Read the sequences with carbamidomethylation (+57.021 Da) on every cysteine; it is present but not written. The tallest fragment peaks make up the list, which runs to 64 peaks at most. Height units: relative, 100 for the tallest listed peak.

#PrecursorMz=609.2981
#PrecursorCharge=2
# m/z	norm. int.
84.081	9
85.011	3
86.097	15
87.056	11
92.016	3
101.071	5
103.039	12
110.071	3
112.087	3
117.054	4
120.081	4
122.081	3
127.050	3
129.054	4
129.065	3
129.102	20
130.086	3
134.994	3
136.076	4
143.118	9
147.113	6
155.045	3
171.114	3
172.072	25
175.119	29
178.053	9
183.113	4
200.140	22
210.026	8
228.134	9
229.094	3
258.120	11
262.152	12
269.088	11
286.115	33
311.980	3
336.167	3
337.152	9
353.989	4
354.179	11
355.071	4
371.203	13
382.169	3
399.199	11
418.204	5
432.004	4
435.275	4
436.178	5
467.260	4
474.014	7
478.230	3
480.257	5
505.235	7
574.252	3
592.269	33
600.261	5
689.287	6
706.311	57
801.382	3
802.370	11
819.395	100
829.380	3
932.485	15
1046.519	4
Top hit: GNNILNSNESR (0.99)
Monoisotopic mass: 1216.5796 Da; Precursor error: +1.7 ppm; Intensity explained: 68%; Source protein: Nucleoporin NIC96 (NIC96, P34077); Location: 189-199; Taxon: Saccharomyces cerevisiae; Measured neutral mass: 1216.582 Da
Fragment matches: 819.395: y7 | 706.311: y6 | 286.115: b3 | 592.269: y5 | 175.119: y1 | 172.072: b2 | 200.140: internal-NI-28 | 932.485: y8 | 86.097: imm L/I | 371.203: a4 | 262.152: y2 | 802.370: y7-17 | 87.056: imm N | 269.088: b3-17 | 258.120: a3 | 399.199: b4 | 228.134: internal-NI | 505.235: y4 | 689.287: y6-17 | 1046.519: y9 | 801.382: y7-18 | 112.087: imm R-17 | 155.045: b2-17 | 229.094: internal-NN | 382.169: b4-17

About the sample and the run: Species listed for the study: Chlamydomonas reinhardtii and Saccharomyces cerevisiae. Experimental condition: material: cell lysate; medium: full medium with 2% glucose; extract: GFP-Trap co-immunoprecipitation, on-bead tryptic digest. Digested with trypsin. The data come from Q Exactive HF. Processing: isotope clusters collapsed and converted to charge 1; other peaks left as measured.